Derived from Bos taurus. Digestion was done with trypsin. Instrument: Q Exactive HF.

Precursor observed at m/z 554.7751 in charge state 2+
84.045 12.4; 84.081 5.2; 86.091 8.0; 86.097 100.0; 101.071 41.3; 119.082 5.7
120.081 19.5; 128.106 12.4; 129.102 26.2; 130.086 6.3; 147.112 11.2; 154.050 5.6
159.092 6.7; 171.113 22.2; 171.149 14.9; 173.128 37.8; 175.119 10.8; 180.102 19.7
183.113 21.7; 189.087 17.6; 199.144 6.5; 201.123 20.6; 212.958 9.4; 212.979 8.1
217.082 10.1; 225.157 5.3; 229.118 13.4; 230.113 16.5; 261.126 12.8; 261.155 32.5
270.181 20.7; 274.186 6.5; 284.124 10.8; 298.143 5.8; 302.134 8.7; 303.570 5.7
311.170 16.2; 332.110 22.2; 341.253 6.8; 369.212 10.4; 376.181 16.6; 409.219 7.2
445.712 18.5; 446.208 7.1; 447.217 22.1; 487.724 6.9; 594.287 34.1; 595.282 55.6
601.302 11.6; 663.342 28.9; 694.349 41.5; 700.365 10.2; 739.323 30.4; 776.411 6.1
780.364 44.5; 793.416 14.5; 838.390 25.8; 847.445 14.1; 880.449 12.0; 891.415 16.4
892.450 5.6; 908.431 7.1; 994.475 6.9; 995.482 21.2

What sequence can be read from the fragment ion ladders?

Precursor (2+) at m/z 554.7751: neutral mass 1107.536 Da.

y-ion ladder, read starting at the C-terminus, from H2O plus a proton (19.018):
y1 147.112: +128.094 = K
y2 261.155: +114.043 = N
y3 376.181: +115.026 = D
y4 447.217: +71.036 = A
y5 594.287: +147.070 = F
y6 780.364: +186.077 = W
y7 908.431: +128.067 = Q
Step from the last y ion to MH+: 200.11 = a gap, perhaps L/I + S, or T + V

These singly charged ions give only part of the sequence: (200.11 Da)QWFADNK.

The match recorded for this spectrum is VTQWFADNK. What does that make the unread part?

200.11 = VT (calculated 200.116)
The whole peptide comes to 1107.535 Da, against 1107.536 measured.

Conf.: 99%
Interpreted peaks:
  780.364 y6
  101.071 Q immonium
  173.128 a2
  594.287 y5
  261.155 y2
  129.102 y1-H2O
  447.217 y4
  183.113 b2-H2O
  201.123 b2
  120.081 F immonium
  445.712 y7-H2O 2+
  376.181 y3
  311.170 b3-H2O
  84.045 Q-NH3 immonium
  147.112 y1
  908.431 y7
  159.092 W immonium
  130.086 y1-NH3
  84.081 K-NH3 immonium